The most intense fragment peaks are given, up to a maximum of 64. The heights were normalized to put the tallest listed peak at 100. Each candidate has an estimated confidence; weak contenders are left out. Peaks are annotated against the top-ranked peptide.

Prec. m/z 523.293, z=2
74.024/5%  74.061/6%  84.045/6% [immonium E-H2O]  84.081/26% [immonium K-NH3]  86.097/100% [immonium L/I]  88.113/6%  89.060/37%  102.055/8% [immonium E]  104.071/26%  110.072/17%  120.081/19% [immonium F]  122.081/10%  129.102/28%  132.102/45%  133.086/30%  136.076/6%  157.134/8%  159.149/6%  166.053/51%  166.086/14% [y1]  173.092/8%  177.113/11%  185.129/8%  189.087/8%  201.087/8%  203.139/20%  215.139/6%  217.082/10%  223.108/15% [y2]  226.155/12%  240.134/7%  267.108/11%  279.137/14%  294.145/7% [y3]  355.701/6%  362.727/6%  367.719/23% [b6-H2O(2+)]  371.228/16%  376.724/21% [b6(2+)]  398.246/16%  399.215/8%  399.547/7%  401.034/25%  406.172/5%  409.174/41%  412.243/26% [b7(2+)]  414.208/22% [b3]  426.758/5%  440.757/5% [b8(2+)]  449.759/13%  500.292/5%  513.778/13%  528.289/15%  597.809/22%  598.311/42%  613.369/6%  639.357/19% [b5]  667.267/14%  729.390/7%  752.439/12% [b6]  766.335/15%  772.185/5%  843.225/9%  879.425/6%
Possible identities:
#1 REQPKLAGF - 99%
Molecular formula: C47H76N14O13 | Calculated mass: 1044.5716 Da | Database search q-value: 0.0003 | Order taken from the database: R1-Q3, P4-K5

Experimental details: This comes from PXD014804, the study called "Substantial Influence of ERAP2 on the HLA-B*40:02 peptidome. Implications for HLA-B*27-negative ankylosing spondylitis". The origin of the sample is Homo sapiens. Sample details: strain: HMy2.C1R transfected with HLA-B*40:02; material: B lymphoblastoid cells; extract: HLA class I-bound peptides (W6/32 immunoaffinity, acid elution). Note that the peptides were measured with no protease digestion. The peptide ions were fragmented by HCD; the mass spectrometer was Q Exactive.